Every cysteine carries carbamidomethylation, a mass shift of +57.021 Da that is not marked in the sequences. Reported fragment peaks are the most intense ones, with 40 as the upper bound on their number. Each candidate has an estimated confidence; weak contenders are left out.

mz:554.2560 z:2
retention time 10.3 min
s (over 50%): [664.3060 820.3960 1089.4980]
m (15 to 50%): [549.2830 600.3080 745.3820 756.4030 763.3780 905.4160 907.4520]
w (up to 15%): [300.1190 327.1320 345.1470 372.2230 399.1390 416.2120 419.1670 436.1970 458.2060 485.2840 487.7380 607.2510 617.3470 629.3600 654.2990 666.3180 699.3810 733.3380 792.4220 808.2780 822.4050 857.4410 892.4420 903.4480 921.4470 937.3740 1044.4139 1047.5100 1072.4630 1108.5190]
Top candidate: DATGVDINM(ox)R
Confidence: very strong, 99%
Calculated mass: 1106.5026 Da | Backbone bonds with an ion: 6 of 9 | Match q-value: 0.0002 | Residues whose order the peaks leave open: D1-A2, N8-R10
Annotation: 327.1320 is b(4)-H2O+, 419.1670 is y(3)-NH3+, 436.1970 is y(3)+, 485.2840 is y(4)-CH4SO+, 487.7380 is y(9)-H2O++, 549.2830 is y(4)+, 600.3080 is y(5)-CH4SO+, 664.3060 is y(5)+, 699.3810 is y(6)-CH4SO+, 756.4030 is y(7)-CH4SO+, 763.3780 is y(6)+, 820.3960 is y(7)+, 903.4480 is y(8)-H2O+, 921.4470 is y(8)+

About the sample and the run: Derived from Mus musculus. The sample: extract: BONCAT-labelled protein enrichment (DBCO beads). Protease: trypsin. Acquisition instrument: timsTOF Pro.